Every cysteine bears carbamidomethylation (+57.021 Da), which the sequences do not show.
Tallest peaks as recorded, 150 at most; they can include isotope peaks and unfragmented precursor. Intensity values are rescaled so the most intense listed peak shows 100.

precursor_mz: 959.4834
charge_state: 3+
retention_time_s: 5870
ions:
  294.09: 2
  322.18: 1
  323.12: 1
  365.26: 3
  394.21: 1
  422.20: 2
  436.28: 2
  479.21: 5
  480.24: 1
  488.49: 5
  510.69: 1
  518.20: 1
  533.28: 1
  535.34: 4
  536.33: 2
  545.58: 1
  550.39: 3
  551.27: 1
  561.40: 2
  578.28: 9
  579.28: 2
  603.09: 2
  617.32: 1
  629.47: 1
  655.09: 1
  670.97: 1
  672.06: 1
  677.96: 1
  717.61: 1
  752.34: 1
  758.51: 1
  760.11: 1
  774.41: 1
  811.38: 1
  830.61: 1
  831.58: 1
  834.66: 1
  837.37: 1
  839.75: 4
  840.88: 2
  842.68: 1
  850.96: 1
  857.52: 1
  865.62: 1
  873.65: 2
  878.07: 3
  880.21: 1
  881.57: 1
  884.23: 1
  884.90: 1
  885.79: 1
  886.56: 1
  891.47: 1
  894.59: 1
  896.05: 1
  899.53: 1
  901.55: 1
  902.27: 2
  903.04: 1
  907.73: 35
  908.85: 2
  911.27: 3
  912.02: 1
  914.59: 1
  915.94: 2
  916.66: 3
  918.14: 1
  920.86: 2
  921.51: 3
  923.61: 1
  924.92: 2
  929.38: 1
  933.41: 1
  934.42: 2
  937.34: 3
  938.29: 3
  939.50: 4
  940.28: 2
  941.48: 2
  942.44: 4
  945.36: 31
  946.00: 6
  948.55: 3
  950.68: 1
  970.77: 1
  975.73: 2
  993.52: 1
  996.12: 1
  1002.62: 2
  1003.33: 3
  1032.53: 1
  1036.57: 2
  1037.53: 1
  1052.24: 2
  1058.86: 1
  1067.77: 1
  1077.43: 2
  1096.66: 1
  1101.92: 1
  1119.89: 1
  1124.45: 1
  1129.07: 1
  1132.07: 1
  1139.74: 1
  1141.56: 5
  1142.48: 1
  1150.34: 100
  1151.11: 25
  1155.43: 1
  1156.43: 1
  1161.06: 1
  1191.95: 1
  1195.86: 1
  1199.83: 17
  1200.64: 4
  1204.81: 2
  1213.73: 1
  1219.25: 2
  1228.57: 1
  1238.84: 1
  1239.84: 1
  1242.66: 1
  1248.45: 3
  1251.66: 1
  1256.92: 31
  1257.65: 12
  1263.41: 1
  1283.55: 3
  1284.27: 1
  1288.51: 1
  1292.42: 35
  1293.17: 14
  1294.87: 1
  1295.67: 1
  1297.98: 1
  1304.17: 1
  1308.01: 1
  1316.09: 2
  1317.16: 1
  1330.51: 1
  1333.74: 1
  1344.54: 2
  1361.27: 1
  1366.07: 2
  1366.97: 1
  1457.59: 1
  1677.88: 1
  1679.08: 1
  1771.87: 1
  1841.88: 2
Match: (carb)-IHANVPVVYYGTGEENDFQARNIVK
Conf.: fair
Marked peaks:
294.09: b2
365.26: b3
479.21: b4
480.24: b4 isotope
550.39: a5
578.28: b5
579.28: b5 isotope
603.09: y10^2
839.75: y15^2
873.65: b8
907.73: y24^3
942.44: b17-H2O^2
1002.62: y17^2
1150.34: y20^2
1199.83: y21^2 or b10
1204.81: y10
1256.92: y22^2
1292.42: y23^2
1316.09: b23^2
1366.07: b24^2

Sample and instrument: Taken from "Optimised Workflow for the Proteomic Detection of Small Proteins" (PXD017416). Taxonomy: Bacillus subtilis subsp. subtilis str. 168. The sample: strain: 168 trp+; material: cells; extract: Lys-C digest; method: LTQ Orbitrap Elite, CID. Peptide fragmentation: CID. Fragment tolerance: 0.5 m/z.